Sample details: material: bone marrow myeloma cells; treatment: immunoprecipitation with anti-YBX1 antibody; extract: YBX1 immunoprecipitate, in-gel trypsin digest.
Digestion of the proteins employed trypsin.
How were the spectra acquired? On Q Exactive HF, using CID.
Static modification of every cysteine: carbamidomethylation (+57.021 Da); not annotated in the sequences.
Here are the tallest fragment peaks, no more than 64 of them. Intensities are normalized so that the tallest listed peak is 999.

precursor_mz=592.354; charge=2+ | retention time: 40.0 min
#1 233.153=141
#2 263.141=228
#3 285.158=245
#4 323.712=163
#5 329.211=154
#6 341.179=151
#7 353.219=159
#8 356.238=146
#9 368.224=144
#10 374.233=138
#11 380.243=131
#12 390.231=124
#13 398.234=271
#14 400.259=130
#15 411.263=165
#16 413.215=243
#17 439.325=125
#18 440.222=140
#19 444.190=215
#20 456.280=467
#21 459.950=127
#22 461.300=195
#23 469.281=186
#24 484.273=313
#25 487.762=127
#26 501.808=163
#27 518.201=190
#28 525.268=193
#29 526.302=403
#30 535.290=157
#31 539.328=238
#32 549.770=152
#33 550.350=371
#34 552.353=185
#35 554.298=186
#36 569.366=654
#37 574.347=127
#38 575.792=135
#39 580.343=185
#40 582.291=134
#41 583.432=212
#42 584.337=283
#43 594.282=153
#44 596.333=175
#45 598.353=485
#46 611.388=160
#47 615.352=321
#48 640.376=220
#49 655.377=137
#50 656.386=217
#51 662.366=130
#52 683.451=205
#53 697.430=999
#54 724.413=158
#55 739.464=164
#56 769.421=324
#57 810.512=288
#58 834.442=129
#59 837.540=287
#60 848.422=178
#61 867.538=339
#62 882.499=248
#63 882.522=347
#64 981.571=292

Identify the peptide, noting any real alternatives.
VISGVLQLGNIA - 99%

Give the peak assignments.
b7 697.430, b6 569.366, b5 456.280, b9 867.538, y6 615.352, b10 981.571, b8 810.512, int. LGN 285.158, int. QLGN 413.215